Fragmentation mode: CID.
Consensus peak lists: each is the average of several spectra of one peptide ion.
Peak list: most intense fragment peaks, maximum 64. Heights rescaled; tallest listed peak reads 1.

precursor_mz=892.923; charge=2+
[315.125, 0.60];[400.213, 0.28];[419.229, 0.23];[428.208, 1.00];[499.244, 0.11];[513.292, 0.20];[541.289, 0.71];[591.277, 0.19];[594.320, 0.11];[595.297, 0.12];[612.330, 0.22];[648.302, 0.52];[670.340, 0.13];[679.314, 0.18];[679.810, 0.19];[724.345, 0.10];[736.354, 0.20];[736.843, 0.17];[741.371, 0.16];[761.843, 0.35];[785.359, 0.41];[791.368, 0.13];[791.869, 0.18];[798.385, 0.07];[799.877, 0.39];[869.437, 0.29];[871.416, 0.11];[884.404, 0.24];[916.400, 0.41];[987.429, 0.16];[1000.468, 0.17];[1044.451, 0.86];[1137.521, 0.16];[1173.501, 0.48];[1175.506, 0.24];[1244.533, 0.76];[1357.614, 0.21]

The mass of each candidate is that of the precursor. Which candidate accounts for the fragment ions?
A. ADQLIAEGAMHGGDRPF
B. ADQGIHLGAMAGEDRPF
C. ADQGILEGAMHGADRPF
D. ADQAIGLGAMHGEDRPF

It is A, ADQLIAEGAMHGGDRPF. Series b and y, matched ions: 22 for A, 5 for B, 4 for C and 5 for D.

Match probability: 99%
Ions assigned:
* 419.229 = y3
* 591.277 = y5
* 648.302 = y6
* 785.359 = y7
* 916.400 = y8
* 987.429 = y9
* 1044.451 = y10
* 1173.501 = y11
* 1244.533 = y12
* 1357.614 = y13
* 679.314 = y13++
* 799.877 = y15++
* 315.125 = b3
* 428.208 = b4
* 541.289 = b5
* 612.330 = b6
* 741.371 = b7
* 798.385 = b8
* 869.437 = b9
* 1000.468 = b10
* 1137.521 = b11
* 761.843 = b15++
* 791.368 = y15-NH3++
* 594.320 = b6-H2O
* 595.297 = b6-NH3
* 724.345 = b7-NH3
* 400.213 = a4
* 513.292 = a5
* 884.404 = prec-NH3++
* 679.810 = y13++ M+1
* 791.869 = y15-NH3++ M+1